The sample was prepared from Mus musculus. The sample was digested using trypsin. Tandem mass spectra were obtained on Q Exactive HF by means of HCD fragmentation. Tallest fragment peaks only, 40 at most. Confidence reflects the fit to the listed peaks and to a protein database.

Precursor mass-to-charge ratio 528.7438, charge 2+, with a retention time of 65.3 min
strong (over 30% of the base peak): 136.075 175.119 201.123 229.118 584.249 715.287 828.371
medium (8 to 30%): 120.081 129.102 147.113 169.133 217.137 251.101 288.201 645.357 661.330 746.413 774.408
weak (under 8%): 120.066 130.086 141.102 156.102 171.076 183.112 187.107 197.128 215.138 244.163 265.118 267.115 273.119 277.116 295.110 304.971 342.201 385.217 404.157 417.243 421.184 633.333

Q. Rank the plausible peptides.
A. DILMYMDR
Est. probability: 0.99

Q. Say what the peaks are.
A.
  201.123 a2+
  136.075 imm. Y
  828.371 y6+
  175.119 y1+
  715.287 y5+
  584.249 y4+
  229.118 b2+
  267.115 internal MY-CO
  421.184 y3+
  273.119 y2-NH3+
  342.201 b3+
  404.157 y3-NH3+
  295.110 internal MY